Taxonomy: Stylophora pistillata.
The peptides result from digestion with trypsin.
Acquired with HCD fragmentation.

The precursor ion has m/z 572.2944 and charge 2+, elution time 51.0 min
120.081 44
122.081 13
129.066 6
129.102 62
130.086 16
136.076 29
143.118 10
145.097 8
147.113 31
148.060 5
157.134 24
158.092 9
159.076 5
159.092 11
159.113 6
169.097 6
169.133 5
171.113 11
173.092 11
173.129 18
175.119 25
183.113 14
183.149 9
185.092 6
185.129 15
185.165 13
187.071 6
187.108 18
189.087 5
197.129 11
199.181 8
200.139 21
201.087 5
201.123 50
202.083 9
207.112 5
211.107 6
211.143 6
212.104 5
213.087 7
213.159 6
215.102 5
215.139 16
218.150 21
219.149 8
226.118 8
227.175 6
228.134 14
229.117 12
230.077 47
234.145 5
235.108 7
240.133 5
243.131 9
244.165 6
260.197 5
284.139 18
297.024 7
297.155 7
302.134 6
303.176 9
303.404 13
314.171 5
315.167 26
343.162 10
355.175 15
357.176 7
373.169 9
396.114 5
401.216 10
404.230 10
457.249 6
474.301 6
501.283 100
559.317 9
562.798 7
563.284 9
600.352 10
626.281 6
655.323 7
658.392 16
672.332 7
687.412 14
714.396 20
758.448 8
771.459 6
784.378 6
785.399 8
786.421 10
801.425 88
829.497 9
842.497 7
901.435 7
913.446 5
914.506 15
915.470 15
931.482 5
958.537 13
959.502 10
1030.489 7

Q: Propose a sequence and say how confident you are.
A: GGDISNVPWAK (almost certain, 99%)

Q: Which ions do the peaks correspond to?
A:
501.283  y4
801.425  y7
129.102  y1-18
201.123  y2-17
230.077  b3
147.113  y1
315.167  a4
200.139  y2-18
218.150  y2
714.396  y6
130.086  y1-17
355.175  int(PWA)
914.506  y8
159.092  imm(W)
600.352  y5
401.216  y7^2
404.230  y3
343.162  b4
202.083  a3
563.284  parent-18^2
373.169  int(GDIS)
626.281  b7-17

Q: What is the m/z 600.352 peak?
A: m/z 600.352 is labelled y5, which refers to the last 5 residues (VPWAK), charge 1+.

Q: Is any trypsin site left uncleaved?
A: It has none.

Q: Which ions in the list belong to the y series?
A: y1, y2, y3, y4, y5, y6, y7 and y8.